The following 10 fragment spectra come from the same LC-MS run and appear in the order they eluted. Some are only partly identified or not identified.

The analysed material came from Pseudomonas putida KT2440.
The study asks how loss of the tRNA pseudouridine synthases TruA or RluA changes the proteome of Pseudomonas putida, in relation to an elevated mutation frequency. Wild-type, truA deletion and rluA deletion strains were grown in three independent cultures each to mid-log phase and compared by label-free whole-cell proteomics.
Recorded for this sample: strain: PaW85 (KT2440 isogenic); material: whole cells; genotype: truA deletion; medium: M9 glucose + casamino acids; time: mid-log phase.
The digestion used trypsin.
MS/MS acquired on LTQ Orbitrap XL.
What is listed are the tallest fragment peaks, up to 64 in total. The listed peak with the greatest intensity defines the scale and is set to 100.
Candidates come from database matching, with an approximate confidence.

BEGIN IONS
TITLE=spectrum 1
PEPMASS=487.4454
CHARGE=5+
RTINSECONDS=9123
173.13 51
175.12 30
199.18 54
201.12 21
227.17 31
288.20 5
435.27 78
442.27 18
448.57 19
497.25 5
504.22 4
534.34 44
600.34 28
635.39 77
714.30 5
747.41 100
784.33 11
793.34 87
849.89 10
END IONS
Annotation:
* 175.12 = y1+
* 288.20 = y2+
* 435.27 = y3+
* 534.34 = y4+
* 635.39 = y5+
* 714.30 = b12++
* 793.34 = b14++
* 784.33 = b14-H2O++
* 173.13 = VT-CO internal
* 201.12 = VT internal
Proposed peptide: MC(+57.02)ATGHRPIC(+57.02)QDTGIVTVFIR as its M+1 isotope
Confidence: 90%
Other candidates: n/a
Modified residues: carbamidomethylation on C2 and carbamidomethylation on C10
Molecular formula: C103H170N32O30S3
Calculated mass: 2431.1923 Da
Bond coverage: 7 of 20
Source protein: Fumarate hydratase class I (PP_0897, Q88PF3)

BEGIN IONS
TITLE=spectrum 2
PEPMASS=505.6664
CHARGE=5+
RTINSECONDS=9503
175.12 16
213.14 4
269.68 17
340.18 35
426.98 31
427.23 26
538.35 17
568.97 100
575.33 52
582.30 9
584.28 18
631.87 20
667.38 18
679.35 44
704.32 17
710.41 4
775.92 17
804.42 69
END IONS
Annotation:
* 175.12 = y1+
* 213.14 = y3++
* 538.35 = y4+
* 269.68 = y4++
* 575.33 = y10++
* 631.87 = y11++
* 667.38 = y12++
* 775.92 = y14++
* 804.42 = y15++
* 568.97 = y16+++
* 704.32 = b7+
Proposed peptide: FGEAEVALPGGC(+57.02)AIGSRPVDLHIR as its M+3 isotope
Confidence: 90%
Other candidates: n/a
Modified residues: carbamidomethylation on C12
Molecular formula: C110H177N33O33S
Calculated mass: 2520.2907 Da
Bond coverage: 10 of 23
Source protein: UDP-N-acetylglucosamine 1-carboxyvinyltransferase (murA, Q88P88)

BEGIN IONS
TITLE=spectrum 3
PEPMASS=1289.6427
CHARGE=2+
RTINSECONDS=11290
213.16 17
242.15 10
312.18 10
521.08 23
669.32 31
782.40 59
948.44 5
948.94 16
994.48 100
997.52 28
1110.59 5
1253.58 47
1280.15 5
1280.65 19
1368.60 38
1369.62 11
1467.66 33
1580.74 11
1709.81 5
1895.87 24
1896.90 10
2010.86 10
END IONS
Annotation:
* 312.18 = y2+
* 669.32 = y5+
* 782.40 = y6+
* 994.48 = y8+
* 1253.58 = y10+
* 1368.60 = y11+
* 1467.66 = y12+
* 1580.74 = y13+
* 1709.81 = y14+
* 1895.87 = y16+
* 948.44 = y16++
* 213.16 = b2+
* 997.52 = b9+
* 1110.59 = b10+
* 1280.15 = prec-H2O++
* 242.15 = LQ internal
* 948.94 = y16++ isotope
* 1280.65 = prec-H2O++ isotope
Proposed peptide: IVLQLDGEEIVDC(+57.02)VPDIGYHHR as its M+1 isotope
Confidence: 99%
Other candidates: n/a
Modified residues: carbamidomethylation on C13
Molecular formula: C113H177N31O36S
Calculated mass: 2576.2693 Da
Bond coverage: 11 of 21
Source protein: NADH-quinone oxidoreductase subunit C/D (nuoC, Q88FH5)

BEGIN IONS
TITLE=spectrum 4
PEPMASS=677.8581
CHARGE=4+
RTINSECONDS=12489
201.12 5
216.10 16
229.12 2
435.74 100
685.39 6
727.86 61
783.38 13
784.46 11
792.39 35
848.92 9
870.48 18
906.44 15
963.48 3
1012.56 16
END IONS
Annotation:
* 870.48 = y7+
* 435.74 = y7++
* 727.86 = y13++
* 792.39 = y14++
* 848.92 = y15++
* 906.44 = y16++
* 216.10 = b2+
* 685.39 = b6+
* 784.46 = b7+
* 1012.56 = b9+
* 783.38 = y14-H2O++
* 201.12 = LD-CO internal
* 229.12 = LD internal
Proposed peptide: TNLDKLVIDLETN(-17.03)GTLDPEEAIRR
Confidence: 35%
Other candidates: n/a

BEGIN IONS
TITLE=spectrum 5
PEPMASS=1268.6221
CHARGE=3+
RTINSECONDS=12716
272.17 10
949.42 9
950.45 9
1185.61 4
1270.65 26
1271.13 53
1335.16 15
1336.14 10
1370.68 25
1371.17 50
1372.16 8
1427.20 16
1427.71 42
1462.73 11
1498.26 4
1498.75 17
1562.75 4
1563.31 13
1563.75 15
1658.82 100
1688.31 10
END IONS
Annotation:
* 1658.82 = y15+
* 1270.65 = y23++
* 1335.16 = y24++
* 1370.68 = y25++
* 1427.20 = y26++
* 1462.73 = y27++
* 1498.26 = y28++
* 1562.75 = y29++
* 949.42 = b9+
* 1371.17 = y25++ isotope
* 1427.71 = y26++ isotope
* 1498.75 = y28++ isotope
Proposed peptide: IDQASYEAALAEPLNASYHVPTPEVNAPYIAEMAR as its M+2 isotope
Confidence: 30%
Other candidates: IDEASYQAALAEPLNASYHVPTPEVNAPYIAEMAR as its M+2 isotope (15%); IDQASYEAALAEPLN(+0.98)ASYHVPTPEVNAPYIAEMAR as its M+1 isotope (15%)

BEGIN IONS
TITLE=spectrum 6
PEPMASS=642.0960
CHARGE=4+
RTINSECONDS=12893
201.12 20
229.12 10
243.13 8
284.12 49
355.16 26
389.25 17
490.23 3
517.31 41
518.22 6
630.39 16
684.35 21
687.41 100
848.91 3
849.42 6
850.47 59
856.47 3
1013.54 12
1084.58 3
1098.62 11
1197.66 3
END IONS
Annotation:
* 389.25 = y3+
* 517.31 = y4+
* 630.39 = y5+
* 687.41 = y6+
* 850.47 = y7+
* 1013.54 = y8+
* 1084.58 = y9+
* 684.35 = y12++
* 229.12 = b2+
* 856.47 = b8+
* 1098.62 = b10+
* 1197.66 = b11+
* 201.12 = a2+
* 243.13 = LE internal
* 284.12 = PAD internal
* 355.16 = PADA internal
* 518.22 = PADAY internal
Proposed peptide: VEKDLLGTLEVPADAYYGIQTLR as its M+1 isotope
Confidence: 99%
Other candidates: n/a
Modified residues: none
Molecular formula: C116H186N28O37
Calculated mass: 2563.3534 Da
Bond coverage: 11 of 22
Source protein: Aspartate ammonia-lyase (aspA, Q88C45)

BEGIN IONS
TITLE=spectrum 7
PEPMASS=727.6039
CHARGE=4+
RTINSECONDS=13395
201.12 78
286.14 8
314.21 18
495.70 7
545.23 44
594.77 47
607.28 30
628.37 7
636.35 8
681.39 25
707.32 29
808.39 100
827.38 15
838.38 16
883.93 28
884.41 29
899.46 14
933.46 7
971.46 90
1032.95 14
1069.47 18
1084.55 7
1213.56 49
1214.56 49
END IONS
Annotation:
* 636.35 = y5+
* 808.39 = y7+
* 971.46 = y8+
* 1084.55 = y9+
* 495.70 = b8++
* 545.23 = b9++
* 594.77 = b10++
* 838.38 = b15++
* 707.32 = b13-H2O++
* 201.12 = LS internal
Proposed peptide: SDRHSYEDVVVGSPFFLYGDNFLSR as its M+1 isotope
Confidence: 90%
Other candidates: n/a
Modified residues: none
Molecular formula: C132H188N34O41
Calculated mass: 2905.3671 Da
Bond coverage: 8 of 24
Source protein: Uncharacterized protein (PP_3705, Q88GL6)

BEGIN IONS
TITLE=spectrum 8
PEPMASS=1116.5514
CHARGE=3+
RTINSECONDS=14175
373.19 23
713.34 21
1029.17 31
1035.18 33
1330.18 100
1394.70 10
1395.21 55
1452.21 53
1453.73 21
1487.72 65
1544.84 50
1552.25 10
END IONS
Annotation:
* 1330.18 = y23++
* 1394.70 = y24++
* 1452.21 = y25++
* 1487.72 = y26++
* 373.19 = b3+
* 1395.21 = y24++ isotope
Proposed peptide: MLQADEPDTFVLATNRTETVRDFVTMAFK as its M+1 isotope
Confidence: 60%
Other candidates: n/a

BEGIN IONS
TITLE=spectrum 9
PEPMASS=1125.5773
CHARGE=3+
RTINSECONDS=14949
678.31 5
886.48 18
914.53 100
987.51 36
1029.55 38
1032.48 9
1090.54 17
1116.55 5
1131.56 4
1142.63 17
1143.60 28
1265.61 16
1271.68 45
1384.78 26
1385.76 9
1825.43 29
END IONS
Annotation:
* 914.53 = y8+
* 1029.55 = y9+
* 1142.63 = y10+
* 1271.68 = y11+
* 1384.78 = y12+
* 1032.48 = b10+
* 1131.56 = b11+
Proposed peptide: AVVQAAFSEEVLDEGANSTAIELDPETTVVLR as its M+1 isotope
Confidence: 60%
Other candidates: n/a

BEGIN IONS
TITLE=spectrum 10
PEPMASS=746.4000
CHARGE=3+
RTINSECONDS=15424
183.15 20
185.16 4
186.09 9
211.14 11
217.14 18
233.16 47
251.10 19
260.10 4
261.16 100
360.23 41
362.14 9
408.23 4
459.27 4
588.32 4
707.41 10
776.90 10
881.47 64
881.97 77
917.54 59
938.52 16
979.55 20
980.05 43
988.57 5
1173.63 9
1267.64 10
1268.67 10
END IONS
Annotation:
* 261.16 = y3+
* 408.23 = y4+
* 707.41 = y7+
* 917.54 = y9+
* 459.27 = y9++
* 988.57 = y10+
* 979.55 = y20++
* 362.14 = b3-H2O+
* 251.10 = a2+
* 980.05 = y20++ isotope
Proposed peptide: DYTLALSAEVGQAPLLSVFGGK as its M+1 isotope
Confidence: 90%
Other candidates: n/a
Modified residues: none
Molecular formula: C102H162N24O32
Calculated mass: 2235.1787 Da
Bond coverage: 6 of 21
Source protein: Glycerol-3-phosphate dehydrogenase (glpD, Q88NY0)